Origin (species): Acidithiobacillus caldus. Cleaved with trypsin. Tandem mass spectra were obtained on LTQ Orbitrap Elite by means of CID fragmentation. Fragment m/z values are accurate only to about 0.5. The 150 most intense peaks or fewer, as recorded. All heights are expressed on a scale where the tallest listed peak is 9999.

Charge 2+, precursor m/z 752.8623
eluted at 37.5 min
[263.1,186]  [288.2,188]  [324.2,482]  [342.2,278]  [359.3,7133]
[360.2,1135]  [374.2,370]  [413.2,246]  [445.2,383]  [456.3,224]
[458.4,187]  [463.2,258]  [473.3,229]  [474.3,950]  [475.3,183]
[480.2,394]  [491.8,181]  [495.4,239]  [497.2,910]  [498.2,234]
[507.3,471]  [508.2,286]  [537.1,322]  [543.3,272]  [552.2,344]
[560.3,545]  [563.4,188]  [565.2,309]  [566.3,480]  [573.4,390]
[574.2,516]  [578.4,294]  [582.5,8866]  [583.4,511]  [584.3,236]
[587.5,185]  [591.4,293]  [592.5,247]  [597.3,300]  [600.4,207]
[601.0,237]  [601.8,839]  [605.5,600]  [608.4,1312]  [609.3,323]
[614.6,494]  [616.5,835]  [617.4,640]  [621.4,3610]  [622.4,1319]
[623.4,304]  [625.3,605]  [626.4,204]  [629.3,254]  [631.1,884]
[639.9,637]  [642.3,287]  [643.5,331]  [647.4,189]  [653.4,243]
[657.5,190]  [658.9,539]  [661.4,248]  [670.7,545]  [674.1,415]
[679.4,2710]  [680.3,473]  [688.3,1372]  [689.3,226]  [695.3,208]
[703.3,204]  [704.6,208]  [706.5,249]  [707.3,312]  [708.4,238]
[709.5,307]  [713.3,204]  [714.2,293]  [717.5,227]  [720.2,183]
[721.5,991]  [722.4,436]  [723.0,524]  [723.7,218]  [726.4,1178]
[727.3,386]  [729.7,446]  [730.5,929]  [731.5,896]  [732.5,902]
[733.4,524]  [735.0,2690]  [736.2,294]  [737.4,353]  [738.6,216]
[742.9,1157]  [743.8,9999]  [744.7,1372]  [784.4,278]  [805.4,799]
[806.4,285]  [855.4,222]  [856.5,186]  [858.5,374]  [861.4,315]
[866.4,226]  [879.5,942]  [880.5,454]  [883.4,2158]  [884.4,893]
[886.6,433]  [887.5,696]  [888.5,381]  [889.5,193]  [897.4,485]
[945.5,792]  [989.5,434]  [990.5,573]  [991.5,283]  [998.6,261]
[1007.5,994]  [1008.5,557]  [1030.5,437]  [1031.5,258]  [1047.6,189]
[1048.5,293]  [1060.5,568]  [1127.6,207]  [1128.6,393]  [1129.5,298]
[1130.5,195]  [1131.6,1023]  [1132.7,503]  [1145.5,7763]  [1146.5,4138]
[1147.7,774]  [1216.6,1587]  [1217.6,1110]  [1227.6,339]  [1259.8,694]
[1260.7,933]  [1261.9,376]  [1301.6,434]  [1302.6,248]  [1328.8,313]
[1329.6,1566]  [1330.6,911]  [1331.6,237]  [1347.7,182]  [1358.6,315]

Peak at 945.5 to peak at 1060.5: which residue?
For a gap of 115.0, the match is aspartate (D), with residue mass 115.0.

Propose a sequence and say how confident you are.
FPEADSHLTTQMK
Match probability: 99%

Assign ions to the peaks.
mz,ion
374.2,b3
445.2,b4
507.3,y4
560.3,b5
591.4,y5-NH3
608.4,y5
609.3,y5 M+1
629.3,b6-H2O
631.1,y11++
647.4,b6
679.4,y12++
721.5,y6
722.4,y6 M+1
743.8,p-H2O++
784.4,b7
858.5,y7
879.5,b8-H2O
880.5,b8-H2O M+1
897.4,b8
945.5,y8
998.6,b9
1060.5,y9
1131.6,y10
1132.7,y10 M+1
1227.6,b11
1260.7,y11
1261.9,y11 M+1
1358.6,b12

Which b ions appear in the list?
b3, b4, b5, b6, b7, b8, b9, b11 and b12.

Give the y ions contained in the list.
y4, y5, y6, y7, y8, y9, y10, y11 and y12.

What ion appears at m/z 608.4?
mz=608.4; ion=y5; description=the last 5 residues (TTQMK), charge 1+